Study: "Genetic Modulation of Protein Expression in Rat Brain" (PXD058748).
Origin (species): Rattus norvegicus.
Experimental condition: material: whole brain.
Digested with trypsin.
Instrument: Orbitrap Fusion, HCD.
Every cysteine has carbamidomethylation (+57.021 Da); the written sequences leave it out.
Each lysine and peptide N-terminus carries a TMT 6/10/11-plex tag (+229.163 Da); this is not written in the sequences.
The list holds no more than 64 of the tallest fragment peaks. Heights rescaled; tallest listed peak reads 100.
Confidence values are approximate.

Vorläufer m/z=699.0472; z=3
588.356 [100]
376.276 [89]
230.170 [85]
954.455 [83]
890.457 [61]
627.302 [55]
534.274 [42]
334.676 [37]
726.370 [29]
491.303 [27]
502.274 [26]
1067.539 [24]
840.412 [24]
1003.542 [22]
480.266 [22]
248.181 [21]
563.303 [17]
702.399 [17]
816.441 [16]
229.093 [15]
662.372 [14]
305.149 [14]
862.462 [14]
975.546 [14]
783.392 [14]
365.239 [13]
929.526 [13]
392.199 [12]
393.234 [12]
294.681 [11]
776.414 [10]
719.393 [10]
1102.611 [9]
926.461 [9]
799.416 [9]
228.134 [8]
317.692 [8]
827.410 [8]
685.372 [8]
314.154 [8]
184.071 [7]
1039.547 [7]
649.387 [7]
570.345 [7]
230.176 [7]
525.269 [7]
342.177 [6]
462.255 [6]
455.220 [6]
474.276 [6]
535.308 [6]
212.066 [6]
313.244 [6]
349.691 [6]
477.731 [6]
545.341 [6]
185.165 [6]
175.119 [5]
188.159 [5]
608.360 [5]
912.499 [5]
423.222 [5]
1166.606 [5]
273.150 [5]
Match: YSM[+15.9949]VGGNLVINNPDK - very strong
Modifications: oxidation on M3 | Chemical formula: C86[13C]8H153N21[15N]2O28S | Calculated mass: 2094.1185 Da | Error: +0.6 ppm | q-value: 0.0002 | Residues whose order the peaks leave open: none
Assigned peaks: 228.134 int(NL) | 229.093 int(NN) | 230.170 whole tag | 294.681 y3++ | 342.177 int(INN) | 365.239 a1 | 376.276 y1 | 393.234 b1 | 462.255 b2-H2O | 474.276 y2-NH3 | 480.266 b2 | 491.303 y2 | 563.303 b3-CH4SO | 570.345 y3-H2O | 588.356 y3 | 627.302 b3 | 662.372 b4-CH4SO | 685.372 y4-NH3 | 702.399 y4 | 719.393 b5-CH4SO | 726.370 b4 | 776.414 b6-CH4SO | 783.392 b5 | 799.416 y5-NH3 | 816.441 y5 | 840.412 b6 | 890.457 b7-CH4SO | 912.499 y6-NH3 | 926.461 a7 | 929.526 y6 | 954.455 b7 | 1003.542 b8-CH4SO | 1039.547 a8 | 1067.539 b8 | 1102.611 b9-CH4SO | 1166.606 b9